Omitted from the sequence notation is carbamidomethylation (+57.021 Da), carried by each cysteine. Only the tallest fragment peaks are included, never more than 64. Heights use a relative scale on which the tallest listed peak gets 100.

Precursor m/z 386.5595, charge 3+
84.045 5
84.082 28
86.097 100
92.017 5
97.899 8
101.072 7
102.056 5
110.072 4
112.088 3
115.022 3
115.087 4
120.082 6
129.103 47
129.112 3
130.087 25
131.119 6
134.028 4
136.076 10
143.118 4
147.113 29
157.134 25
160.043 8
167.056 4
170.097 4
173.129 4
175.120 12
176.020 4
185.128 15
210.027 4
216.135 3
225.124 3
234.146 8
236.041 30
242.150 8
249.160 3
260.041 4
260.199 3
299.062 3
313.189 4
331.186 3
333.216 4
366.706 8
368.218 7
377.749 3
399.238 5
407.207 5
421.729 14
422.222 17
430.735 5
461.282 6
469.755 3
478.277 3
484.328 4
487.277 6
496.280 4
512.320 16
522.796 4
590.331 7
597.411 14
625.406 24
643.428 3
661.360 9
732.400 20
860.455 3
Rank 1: LALQAAESAKR
Probability: 0.99
Competing matches: none found
Cleavages seen: 8 of 10
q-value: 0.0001
Neutral mass: 1156.657 Da
Fragment assignments: 175.120 = y1, 461.282 = y4, 590.331 = y5, 661.360 = y6, 331.186 = y6(2+), 732.400 = y7, 366.706 = y7(2+), 860.455 = y8, 430.735 = y8(2+), 487.277 = y9(2+), 522.796 = y10(2+), 185.128 = b2, 421.729 = y8-18(2+), 422.222 = y8-17(2+), 478.277 = y9-18(2+), 157.134 = a2, 313.189 = internal-ALQ, 84.045 = imm. E-18, 84.082 = imm. K-17, 86.097 = imm. L/I, 101.072 = imm. Q, 102.056 = imm. E, 112.088 = imm. R-17

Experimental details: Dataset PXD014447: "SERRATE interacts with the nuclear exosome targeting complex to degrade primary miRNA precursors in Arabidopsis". The sample comes from Arabidopsis thaliana. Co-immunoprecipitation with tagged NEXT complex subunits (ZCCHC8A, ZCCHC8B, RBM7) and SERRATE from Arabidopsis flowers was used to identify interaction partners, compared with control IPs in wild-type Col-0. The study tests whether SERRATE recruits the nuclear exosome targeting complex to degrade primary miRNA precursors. The digestion used trypsin. Measurements were performed with Q Exactive as the instrument.